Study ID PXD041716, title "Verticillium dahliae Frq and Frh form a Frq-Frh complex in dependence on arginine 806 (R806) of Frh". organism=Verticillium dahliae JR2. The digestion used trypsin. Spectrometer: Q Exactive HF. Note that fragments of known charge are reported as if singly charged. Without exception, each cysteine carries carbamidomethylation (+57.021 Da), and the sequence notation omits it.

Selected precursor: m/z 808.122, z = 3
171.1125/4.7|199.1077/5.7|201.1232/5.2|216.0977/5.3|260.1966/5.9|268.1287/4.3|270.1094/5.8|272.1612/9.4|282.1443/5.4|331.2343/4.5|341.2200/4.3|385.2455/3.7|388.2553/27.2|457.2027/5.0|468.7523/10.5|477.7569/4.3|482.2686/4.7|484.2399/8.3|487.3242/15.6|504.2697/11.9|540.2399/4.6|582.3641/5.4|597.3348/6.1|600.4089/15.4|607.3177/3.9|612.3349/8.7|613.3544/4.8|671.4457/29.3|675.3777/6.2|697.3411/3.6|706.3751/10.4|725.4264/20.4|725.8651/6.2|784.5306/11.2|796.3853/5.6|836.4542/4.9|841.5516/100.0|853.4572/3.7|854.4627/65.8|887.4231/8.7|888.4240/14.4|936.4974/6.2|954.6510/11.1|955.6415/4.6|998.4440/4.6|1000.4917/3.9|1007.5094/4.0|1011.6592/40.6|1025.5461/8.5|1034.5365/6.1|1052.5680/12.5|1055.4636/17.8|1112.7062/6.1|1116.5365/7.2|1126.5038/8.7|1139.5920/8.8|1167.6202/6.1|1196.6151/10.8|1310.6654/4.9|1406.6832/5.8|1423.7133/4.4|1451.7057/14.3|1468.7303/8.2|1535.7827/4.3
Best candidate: KPGDTLIEPTSGNTGIGLALVGAIK - almost certain
PTMs: none | Calculated monoisotopic mass: 2421.3479 Da | Share of listed intensity explained: 67% | Backbone bonds with an ion: 17 of 24 | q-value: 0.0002 | Precursor neutral mass: 2421.344 Da | Cleavage: one end was not made by the enzyme
Peak annotations: 260.20: y2; 331.23: y3; 388.26: y4; 487.32: y5; 600.41: y6; 671.45: y7; 784.53: y8; 841.55: y9; 1011.66: y11; 1112.71: y12; 612.33: b6; 725.43: b7; 854.46: b8; 1052.57: b10; 1139.59: b11; 1196.62: b12; 1310.67: b13; 1468.73: b15; 836.45: b8-H2O; 1451.71: b15-NH3; 725.87: b15-H2O^2; 171.11: int. GI; 199.11: int. PT; 216.10: int. NT; 270.11: int. PGD; 272.16: int. TGI; 341.22: int. GIGL; 457.20: int. PTSGN; 484.24: int. PGDTL